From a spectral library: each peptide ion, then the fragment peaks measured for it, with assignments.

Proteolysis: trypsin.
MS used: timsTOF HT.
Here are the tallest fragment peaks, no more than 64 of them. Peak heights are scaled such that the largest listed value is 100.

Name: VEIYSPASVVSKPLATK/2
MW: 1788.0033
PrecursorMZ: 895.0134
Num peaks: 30
229.120 7 b(2)
277.154 9 int IY
342.203 17 b(3)
454.266 6 int PASVV
477.277 8
478.272 8
529.334 31 y(5)
574.288 14 b(5)-18
592.299 34 b(5)
631.309 6
633.875 7 y(13)-18(2+)
724.413 8 y(14)(2+)
744.464 19 y(7)
760.392 8 b(7)
770.359 6
829.412 8 b(8)-18
843.530 16 y(8)
845.482 14 y(16)(2+)
870.316 11
896.954 24
941.397 6
1197.718 64 y(12)
1284.731 15
1284.751 39 y(13)
1447.830 9 y(14)
1560.888 61 y(15)
1769.764 16
1770.994 31
1787.768 100
1792.035 58
Probability: 99%

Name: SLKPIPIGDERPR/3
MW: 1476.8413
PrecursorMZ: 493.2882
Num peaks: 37
272.169 3 y(2)
279.156 2 y(4)(2+)
348.177 2
383.185 2
392.302 3
420.907 2
456.225 6
463.355 3
487.614 3 parent-17(3+)
557.314 10 y(4)
603.328 5
632.357 2
639.382 6 y(11)(2+)
644.368 3
647.307 3
650.369 2
677.382 6
711.357 3 y(6)-18
713.393 3
729.363 3 y(6)
730.371 7
739.370 4
760.389 3
767.356 2
783.376 2
783.394 3
785.397 2
904.481 3
922.471 15 y(8)-17
939.503 66 y(8)
939.515 3
983.466 9
983.473 3
1052.575 8 y(9)
1149.638 100 y(10)
1277.732 31 y(11)
1477.851 38 parent
Probability: 99%

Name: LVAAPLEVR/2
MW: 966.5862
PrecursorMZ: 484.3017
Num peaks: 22
274.188 3 y(2)
284.192 1
284.199 2 b(3)
340.191 3
403.234 1 y(3)
476.294 1
516.316 2 y(4)
596.340 2 y(5)-17
598.350 1
613.365 55 y(5)
627.320 1
650.374 1
667.382 1 y(6)-17
684.371 1
684.406 18 y(6)
696.339 1
738.408 1
738.417 2 y(7)-17
755.442 100 y(7)
854.508 9 y(8)
854.521 4
864.484 1
Probability: 99%